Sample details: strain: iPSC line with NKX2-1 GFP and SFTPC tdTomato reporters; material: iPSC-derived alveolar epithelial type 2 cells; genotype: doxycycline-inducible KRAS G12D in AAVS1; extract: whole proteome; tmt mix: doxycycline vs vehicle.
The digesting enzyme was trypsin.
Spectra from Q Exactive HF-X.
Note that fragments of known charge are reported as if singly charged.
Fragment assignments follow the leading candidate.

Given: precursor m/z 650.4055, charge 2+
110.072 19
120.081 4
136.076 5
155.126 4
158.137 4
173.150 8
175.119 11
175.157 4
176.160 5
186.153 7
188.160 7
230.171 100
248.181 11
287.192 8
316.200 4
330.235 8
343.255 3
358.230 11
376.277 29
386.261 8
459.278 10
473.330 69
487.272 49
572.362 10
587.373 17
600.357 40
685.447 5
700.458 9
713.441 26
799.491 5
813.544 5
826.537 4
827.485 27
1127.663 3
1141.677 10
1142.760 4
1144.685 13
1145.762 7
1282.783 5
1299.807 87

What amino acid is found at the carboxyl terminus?
Lysine (K)

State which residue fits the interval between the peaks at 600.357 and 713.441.
Between the peaks lies a gap of 113.084, matching leucine or isoleucine (L/I), for which the residue mass is 113.084.

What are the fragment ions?
376.277 -> y1 | 473.330 -> y2 | 587.373 -> y3 | 700.458 -> y4 | 813.544 -> y5 | 287.192 -> b1 | 358.230 -> b2 | 487.272 -> b3 | 600.357 -> b4 | 713.441 -> b5 | 827.485 -> b6 | 330.235 -> a2 | 459.278 -> a3 | 572.362 -> a4 | 685.447 -> a5 | 799.491 -> a6 | 1299.807 -> prec | 230.171 -> cleaved tag

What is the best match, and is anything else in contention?
(+229.16)-GAEIINPK(+229.16) (confidence 99%)